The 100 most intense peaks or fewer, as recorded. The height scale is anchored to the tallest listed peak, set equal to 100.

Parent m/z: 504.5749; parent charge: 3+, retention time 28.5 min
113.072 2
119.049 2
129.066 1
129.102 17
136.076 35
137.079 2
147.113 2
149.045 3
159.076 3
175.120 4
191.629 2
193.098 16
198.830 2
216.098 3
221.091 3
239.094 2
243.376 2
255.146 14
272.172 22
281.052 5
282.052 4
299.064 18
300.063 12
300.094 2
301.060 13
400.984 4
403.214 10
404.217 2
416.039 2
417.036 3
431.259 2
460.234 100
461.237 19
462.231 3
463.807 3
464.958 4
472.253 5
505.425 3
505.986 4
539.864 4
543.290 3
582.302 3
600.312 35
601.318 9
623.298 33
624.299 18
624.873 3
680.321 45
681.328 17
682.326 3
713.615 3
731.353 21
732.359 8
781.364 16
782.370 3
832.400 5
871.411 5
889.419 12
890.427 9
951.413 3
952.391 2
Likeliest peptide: KGASQAGMTGYGMPR (0.99)
Modified residues: none | Explained intensity: 80% | Bond coverage: 10 of 14 | Taxon: Homo sapiens | Precursor neutral mass: 1510.703 Da
Fragment annotation:
mz,ion
129.066,GA internal
136.076,immonium Y
137.079,immonium Y isotope
159.076,AS internal
175.120,y1
193.098,GY-CO internal
216.098,SQ internal
221.091,GY internal
255.146,y2-NH3
272.172,y2
403.214,y3
404.217,y3 isotope
460.234,y4
461.237,y4 isotope
472.253,b5
543.290,b6
582.302,b7-H2O
600.312,b7
601.318,b7 isotope
623.298,y5
624.299,y5 isotope
680.321,y6
681.328,y6 isotope
682.326,y6 2nd isotope
731.353,b8
732.359,b8 isotope
781.364,y7
782.370,y7 isotope
832.400,b9
871.411,b10-H2O
889.419,b10
890.427,b10 isotope
951.413,y9-H2O

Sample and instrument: The origin of the sample is Homo sapiens. How were the ions fragmented? By HCD.